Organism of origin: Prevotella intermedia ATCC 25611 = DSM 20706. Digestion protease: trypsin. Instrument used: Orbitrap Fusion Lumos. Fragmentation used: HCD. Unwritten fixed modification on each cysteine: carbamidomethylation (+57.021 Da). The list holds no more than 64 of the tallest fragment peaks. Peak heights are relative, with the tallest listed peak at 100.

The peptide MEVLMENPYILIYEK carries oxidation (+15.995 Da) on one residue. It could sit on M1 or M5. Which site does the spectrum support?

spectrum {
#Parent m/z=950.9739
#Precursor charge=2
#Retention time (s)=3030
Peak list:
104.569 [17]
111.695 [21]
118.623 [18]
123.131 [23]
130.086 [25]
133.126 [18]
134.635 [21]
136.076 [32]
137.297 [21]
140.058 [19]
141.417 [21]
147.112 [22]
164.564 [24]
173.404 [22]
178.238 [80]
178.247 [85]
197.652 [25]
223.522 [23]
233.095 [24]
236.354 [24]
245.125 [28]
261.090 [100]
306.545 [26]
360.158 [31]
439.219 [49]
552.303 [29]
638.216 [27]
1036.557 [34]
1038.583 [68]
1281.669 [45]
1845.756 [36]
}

With the modification on M5 there is a fit to b2 at 261.090 and b3 at 360.158; with it on M1 there is not. Site = M5; peptide = MEVLM(+15.99)ENPYILIYEK.

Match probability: 99%
Peak identities: 130.086: y1-NH3, 136.076: imm Y, 147.112: y1, 233.095: a2, 261.090: b2, 360.158: b3, 439.219: y3, 552.303: y4, 1038.583: y8, 1281.669: y10